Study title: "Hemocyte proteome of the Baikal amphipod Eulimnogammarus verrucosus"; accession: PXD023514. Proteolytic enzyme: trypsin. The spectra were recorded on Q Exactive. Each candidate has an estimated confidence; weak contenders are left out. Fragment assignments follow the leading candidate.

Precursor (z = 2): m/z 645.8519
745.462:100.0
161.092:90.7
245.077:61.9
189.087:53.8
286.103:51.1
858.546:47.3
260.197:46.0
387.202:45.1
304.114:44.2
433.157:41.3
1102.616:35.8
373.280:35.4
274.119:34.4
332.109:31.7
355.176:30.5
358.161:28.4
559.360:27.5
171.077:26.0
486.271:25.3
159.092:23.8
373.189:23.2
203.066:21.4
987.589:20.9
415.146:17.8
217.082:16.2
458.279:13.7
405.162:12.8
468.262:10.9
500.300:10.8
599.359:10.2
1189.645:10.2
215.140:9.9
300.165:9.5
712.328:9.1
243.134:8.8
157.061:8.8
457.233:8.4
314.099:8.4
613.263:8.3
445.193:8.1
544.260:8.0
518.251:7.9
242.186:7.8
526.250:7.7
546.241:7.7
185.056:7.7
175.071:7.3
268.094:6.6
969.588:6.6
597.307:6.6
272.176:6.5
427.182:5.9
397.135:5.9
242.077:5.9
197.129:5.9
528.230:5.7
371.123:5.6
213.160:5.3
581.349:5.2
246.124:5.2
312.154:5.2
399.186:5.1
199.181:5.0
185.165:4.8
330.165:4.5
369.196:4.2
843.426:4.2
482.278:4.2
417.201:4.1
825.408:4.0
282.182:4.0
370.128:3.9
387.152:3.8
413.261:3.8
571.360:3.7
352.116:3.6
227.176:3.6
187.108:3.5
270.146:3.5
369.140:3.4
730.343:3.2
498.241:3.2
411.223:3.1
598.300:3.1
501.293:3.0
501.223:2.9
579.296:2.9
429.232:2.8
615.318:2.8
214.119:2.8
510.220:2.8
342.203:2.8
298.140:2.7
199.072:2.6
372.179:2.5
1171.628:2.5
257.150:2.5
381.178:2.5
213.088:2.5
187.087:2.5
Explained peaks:
| m/z | ion |
|---|---|
| 159.092 | immonium W |
| 161.092 | a2 |
| 171.077 | b2-H2O |
| 175.071 | int SD-CO |
| 185.056 | int SD-H2O |
| 185.165 | int IV-CO |
| 187.108 | int VS |
| 189.087 | b2 |
| 199.181 | int LL-CO |
| 203.066 | int SD |
| 213.160 | int IV |
| 215.140 | int EI-CO |
| 217.082 | int DE-CO |
| 227.176 | int LL |
| 242.186 | y2-H2O |
| 243.134 | int EI |
| 245.077 | int DE |
| 246.124 | int SW-CO |
| 260.197 | y2 |
| 274.119 | int SW |
| 286.103 | b3-H2O |
| 304.114 | b3 |
| 314.099 | int SDE-H2O |
| 332.109 | int SDE |
| 342.203 | int EIV |
| 355.176 | int VSW-H2O |
| 358.161 | int DEI |
| 373.189 | int VSW |
| 373.280 | y3 |
| 387.202 | int SWL |
| 405.162 | a4 |
| 415.146 | b4-H2O |
| 429.232 | int EIVS |
| 433.157 | b4 |
| 445.193 | int SDEI |
| 457.233 | int DEIV |
| 486.271 | int IVSW |
| 528.230 | b5-H2O |
| 546.241 | b5 |
| 559.360 | y4 |
| 745.462 | y6 |
| 858.546 | y7 |
| 987.589 | y8 |
| 1102.616 | y9 |
| 1171.628 | y10-H2O |
| 1189.645 | y10 |
Hits:
#1 TSDEIVSWLLK (0.99)
Chemical formula: C59H95N13O19
Matched intensity: 80%
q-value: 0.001
Precursor neutral mass: 1289.689 Da
Residues whose order the peaks leave open: V6-S7, L10-K11